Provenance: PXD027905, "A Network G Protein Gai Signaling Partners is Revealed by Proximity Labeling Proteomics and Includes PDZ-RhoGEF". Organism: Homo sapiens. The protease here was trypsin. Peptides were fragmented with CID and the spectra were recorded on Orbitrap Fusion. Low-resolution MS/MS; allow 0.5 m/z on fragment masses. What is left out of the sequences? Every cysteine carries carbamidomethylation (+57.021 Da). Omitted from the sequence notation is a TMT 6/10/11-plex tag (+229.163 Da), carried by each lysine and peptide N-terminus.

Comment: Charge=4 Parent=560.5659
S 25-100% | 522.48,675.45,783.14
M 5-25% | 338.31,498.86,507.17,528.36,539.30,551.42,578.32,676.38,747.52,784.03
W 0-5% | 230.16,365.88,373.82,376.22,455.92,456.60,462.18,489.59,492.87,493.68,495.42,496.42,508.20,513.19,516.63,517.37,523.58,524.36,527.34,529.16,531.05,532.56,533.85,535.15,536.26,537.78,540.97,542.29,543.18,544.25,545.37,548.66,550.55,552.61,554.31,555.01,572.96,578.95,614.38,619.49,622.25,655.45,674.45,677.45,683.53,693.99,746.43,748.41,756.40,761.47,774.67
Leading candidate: QCHKPQQQAPAMK
Est. probability: 0.99
Other candidates: n/a
Modified residues: only the fixed ones
Chemical formula: C88[13C]12H166N25[15N]3O25S2
Monoisotopic mass: 2238.2334 Da
Mass error: +0.5 ppm
Share of listed intensity explained: 62%
Backbone bonds with an ion: 6 of 12
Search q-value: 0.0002
Protein's organism: Homo sapiens
Precursor neutral mass: 2238.234 Da
Peaks accounted for: 338.31 is y4^2+; 376.22 is y1; 498.86 is b8^3+; 507.17 is y2; 508.20 is y2 M+1; 522.48 is b9^3+; 578.32 is y3; 619.49 is b6^2+; 675.45 is y4; 676.38 is y4 M+1; 746.43 is y5; 747.52 is b8^2+; 783.14 is b9^2+